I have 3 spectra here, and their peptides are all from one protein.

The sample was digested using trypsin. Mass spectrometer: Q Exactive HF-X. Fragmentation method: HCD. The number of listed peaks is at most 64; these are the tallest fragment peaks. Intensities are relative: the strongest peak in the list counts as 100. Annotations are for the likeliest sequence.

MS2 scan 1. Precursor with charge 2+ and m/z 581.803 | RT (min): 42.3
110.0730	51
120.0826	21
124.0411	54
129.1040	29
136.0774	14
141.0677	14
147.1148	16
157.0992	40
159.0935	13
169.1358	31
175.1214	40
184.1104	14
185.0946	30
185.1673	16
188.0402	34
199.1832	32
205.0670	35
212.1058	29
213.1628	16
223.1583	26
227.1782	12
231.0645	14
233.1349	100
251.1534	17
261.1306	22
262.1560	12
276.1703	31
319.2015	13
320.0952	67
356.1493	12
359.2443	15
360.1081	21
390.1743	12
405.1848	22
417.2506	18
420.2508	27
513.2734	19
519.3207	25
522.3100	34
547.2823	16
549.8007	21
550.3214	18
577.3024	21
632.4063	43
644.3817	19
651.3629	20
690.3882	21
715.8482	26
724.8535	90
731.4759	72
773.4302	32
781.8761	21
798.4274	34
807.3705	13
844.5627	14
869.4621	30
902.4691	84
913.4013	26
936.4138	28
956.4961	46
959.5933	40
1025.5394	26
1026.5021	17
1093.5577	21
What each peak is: 175.1214 = y1 +R, 417.2506 = y3 +LE, 644.3817 = y5 +NI, 773.4302 = y6 +E, 902.4691 = y7 +E, 261.1306 = b2 +M(ox)I, 390.1743 = b3 +E, 233.1349 = a2, 549.8007 = precursor-CH4SO²⁺
Peptide call: M(ox)IEENILER
Conf.: almost certain
Competing matches: n/a
Probable co-eluting peptide: GM(ox)DIVIVTTAK (2+), giving 147.1148 = y1, 205.0670 = b2, 319.2015 = y3, 320.0952 = b3, 420.2508 = y4, 519.3207 = y5, 632.4063 = y6, 731.4759 = y7, 844.5627 = y8, 959.5933 = y9

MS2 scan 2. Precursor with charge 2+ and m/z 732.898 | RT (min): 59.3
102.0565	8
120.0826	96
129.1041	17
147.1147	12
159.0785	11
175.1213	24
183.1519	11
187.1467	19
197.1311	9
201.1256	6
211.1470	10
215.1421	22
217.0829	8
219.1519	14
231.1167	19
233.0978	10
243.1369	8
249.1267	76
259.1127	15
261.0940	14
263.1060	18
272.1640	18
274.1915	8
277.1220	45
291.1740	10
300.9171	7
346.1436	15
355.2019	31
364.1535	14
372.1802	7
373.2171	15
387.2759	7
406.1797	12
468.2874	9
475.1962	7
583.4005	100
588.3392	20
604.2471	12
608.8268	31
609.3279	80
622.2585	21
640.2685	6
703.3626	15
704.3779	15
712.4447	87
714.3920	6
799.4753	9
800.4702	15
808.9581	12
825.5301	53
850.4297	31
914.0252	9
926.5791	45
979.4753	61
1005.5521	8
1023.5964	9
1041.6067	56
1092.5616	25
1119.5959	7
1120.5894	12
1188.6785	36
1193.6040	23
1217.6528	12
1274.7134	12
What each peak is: 175.1213 = y1 +R, 274.1915 = y2 +V, 387.2759 = y3 +L, 583.4005 = y5 +PV, 712.4447 = y6 +E, 825.5301 = y7 +I, 926.5791 = y8 +T, 1041.6067 = y9 +D, 1188.6785 = y10 +F, 277.1220 = b2 +EF, 640.2685 = b5 +FDT, 1023.5964 = y9-H2O, 259.1127 = b2-H2O, 406.1797 = b3-H2O, 622.2585 = b5-H2O, 102.0565 = a1, 249.1267 = a2, 187.1467 = int(TI-CO), 197.1311 = int(PV), 215.1421 = int(TI), 217.0829 = int(DT), 243.1369 = int(IE), 263.1060 = int(FD), 346.1436 = int(FDT-H2O), 364.1535 = int(FDT), 120.0826 = imm. F
Peptide call: EFFDTIEPVLVR
Conf.: almost certain
Competing matches: n/a
Probable co-eluting peptide: TGLTIEFDGGIWR (2+), giving 159.0785 = b2, 272.1640 = b3, 703.3626 = y6, 850.4297 = y7, 979.4753 = y8, 1092.5616 = y9, 1193.6040 = y10

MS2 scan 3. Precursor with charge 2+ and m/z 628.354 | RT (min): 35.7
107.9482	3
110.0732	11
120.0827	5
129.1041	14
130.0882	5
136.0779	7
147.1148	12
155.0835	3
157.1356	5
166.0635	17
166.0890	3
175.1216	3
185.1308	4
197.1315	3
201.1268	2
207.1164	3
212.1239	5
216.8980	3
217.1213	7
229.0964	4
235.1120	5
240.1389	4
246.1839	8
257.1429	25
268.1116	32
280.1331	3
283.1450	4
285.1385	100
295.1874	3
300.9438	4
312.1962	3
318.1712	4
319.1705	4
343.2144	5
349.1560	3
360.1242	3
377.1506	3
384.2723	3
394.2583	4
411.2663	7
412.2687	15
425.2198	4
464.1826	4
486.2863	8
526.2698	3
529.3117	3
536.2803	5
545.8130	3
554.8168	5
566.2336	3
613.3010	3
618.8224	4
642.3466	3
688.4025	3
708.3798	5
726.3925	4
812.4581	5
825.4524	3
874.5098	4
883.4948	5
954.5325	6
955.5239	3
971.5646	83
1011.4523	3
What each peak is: 147.1148 = y1 +K, 246.1839 = y2 +V, 688.4025 = y6, 874.5098 = y8 +SV, 971.5646 = y9 +P, 486.2863 = y9²⁺, 554.8168 = y10²⁺ +H, 285.1385 = b2 +FH, 129.1041 = y1-H2O, 130.0882 = y1-NH3, 954.5325 = y9-NH3, 545.8130 = y10-H2O²⁺, 257.1429 = a2, 201.1268 = int(SI), 526.2698 = int(PSVNQ), 613.3010 = int(PSVNQS), 110.0732 = imm. H, 120.0827 = imm. F
Peptide call: FHPSVNQSIVK
Conf.: almost certain
Competing matches: n/a

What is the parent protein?
Glutamate dehydrogenase (gdhA, A0AAW9K6Q1, Carnobacterium maltaromaticum).

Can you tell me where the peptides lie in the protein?
EFFDTIEPVLVR (31-42), MIEENILER (46-54), FHPSVNQSIVK (98-108).

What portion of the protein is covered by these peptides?
Covered residues: 32/448 (7%).